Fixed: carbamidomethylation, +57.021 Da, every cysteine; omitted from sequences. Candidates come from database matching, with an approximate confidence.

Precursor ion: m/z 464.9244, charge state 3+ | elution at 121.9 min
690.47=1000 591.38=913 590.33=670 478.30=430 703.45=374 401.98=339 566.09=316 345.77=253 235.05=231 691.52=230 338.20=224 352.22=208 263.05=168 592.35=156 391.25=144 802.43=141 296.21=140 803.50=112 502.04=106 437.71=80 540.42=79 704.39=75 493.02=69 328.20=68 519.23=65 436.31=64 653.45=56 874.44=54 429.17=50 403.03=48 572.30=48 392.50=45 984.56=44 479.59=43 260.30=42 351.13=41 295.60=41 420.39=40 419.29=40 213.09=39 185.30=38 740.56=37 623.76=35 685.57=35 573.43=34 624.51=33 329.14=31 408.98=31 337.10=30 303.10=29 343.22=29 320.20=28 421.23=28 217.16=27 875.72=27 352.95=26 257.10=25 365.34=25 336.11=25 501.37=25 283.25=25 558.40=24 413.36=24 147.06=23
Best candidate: DFGAQAIVISMLK (prob. 99%)
Theoretical neutral mass: 1391.7483 Da; Error: +2.2 ppm; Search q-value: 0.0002; Protein match: 3'(2'),5'-bisphosphate nucleotidase (tol1, O94505); Location: 50-62; Protein's organism: Schizosaccharomyces pombe; Neutral mass: 1391.751 Da; Residues the ladder does not order: D1-F2, A4-Q5
Peak labels: 147.06 (y1) | 235.05 (a2) | 260.30 (y2) | 263.05 (b2) | 320.20 (b3) | 345.77 (y6++) | 352.22 (b7++) | 391.25 (y3) | 401.98 (b8++) | 437.71 (y8++) | 478.30 (y4) | 502.04 (y9++ or b10++) | 519.23 (b5) | 566.09 (y11++) | 572.30 (b6-H2O) | 590.33 (b6) | 591.38 (y5) | 592.35 (y5 isotope) | 690.47 (y6) | 691.52 (y6 isotope) | 703.45 (b7) | 704.39 (b7 isotope) | 802.43 (b8)

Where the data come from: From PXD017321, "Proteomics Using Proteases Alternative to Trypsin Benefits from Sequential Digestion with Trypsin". Species of origin: Schizosaccharomyces pombe OY26. Recorded for this sample: strain: oy26; material: whole cell lysate; extract: in-gel digest with AspN. Protease for the digest: Asp-N. Instrument: LTQ Orbitrap Elite, CID. The fragment scans are low resolution (about ±0.5 m/z).